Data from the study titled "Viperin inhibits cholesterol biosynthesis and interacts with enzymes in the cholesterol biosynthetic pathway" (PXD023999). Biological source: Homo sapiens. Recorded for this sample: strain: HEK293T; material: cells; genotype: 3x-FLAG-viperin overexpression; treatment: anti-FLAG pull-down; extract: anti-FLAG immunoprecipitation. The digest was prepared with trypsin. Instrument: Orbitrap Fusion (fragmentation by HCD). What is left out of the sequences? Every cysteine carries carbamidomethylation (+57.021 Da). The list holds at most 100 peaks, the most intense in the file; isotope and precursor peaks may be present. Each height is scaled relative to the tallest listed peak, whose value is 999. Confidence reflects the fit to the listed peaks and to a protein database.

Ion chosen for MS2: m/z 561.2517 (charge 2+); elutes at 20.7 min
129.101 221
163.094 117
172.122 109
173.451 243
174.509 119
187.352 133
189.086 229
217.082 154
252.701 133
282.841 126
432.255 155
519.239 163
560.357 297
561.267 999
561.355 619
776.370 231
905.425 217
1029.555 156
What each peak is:
ion	m/z
y4	519.239
y6	776.370
y7	905.425
b2	217.082
y1-H2O	129.101
a2	189.086
Leading candidate: SEEEKDQEK [high]
Formula: C44H72N12O22
Precursor mass error: +0.4 ppm
Intensity explained: 27%
Bonds covered: 3 of 8
Protein: STE20-like serine/threonine-protein kinase (SLK, Q9H2G2)
Species: Homo sapiens
Residues whose order the peaks leave open: S1-E2, E4-K5, D6-K9